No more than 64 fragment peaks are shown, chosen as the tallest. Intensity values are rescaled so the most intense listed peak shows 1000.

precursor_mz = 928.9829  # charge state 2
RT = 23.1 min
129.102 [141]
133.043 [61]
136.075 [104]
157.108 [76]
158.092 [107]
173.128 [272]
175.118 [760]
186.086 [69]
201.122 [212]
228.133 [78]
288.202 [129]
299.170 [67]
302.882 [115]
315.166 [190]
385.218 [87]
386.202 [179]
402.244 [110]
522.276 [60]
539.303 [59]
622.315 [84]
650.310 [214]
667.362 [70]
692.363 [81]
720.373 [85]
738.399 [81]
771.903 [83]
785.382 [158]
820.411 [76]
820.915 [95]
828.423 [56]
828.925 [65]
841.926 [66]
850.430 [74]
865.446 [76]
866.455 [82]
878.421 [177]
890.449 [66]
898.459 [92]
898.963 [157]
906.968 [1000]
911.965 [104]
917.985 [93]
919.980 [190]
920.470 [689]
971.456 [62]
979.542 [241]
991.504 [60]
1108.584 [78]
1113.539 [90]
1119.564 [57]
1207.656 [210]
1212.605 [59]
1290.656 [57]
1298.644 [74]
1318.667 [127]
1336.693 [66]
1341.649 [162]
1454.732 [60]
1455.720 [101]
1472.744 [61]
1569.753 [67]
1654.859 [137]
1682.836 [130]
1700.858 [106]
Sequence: TVNALEVELQAQHNLR with a sodium ion in place of a proton (+21.982 Da); the site is not settled
ID confidence: fairly confident, 90%
Observed mass: 1855.951 Da
Fragment ions:
- 175.118: y1
- 288.202: y2
- 402.244: y3
- 539.303: y4
- 667.362: y5
- 738.399: y6
- 866.455: y7
- 979.542: y8
- 1108.584: y9
- 1207.656: y10
- 771.903: y13++
- 828.925: y14++
- 201.122: b2
- 315.166: b3
- 386.202: b4
- 650.310: b6
- 878.421: b8
- 991.504: b9
- 1119.564: b10
- 1318.667: b12
- 1455.720: b13
- 1569.753: b14
- 785.382: b14++
- 1682.836: b15
- 841.926: b15++
- 157.108: y1-H2O
- 158.092: y1-NH3
- 385.218: y3-NH3
- 522.276: y4-NH3
- 1341.649: y11-NH3
- 1454.732: y12-NH3
- 820.411: y14-NH3++
- 173.128: a2
- 622.315: a6
- 850.430: a8
- 1290.656: a12
- 1654.859: a15
- 919.980: p-H2O++
- 920.470: p-NH3++
- 186.086: int NA
- 228.133: int NL
- 299.170: int NAL
- 820.915: y14-NH3++ isotope

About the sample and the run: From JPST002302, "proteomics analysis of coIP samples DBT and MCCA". The sample originates from Mus musculus. Sample conditions: genotype: wild type; treatment: anti-MCCA antibody pull-down. Digestion enzyme: trypsin. Instrument and fragmentation method: Q Exactive, HCD.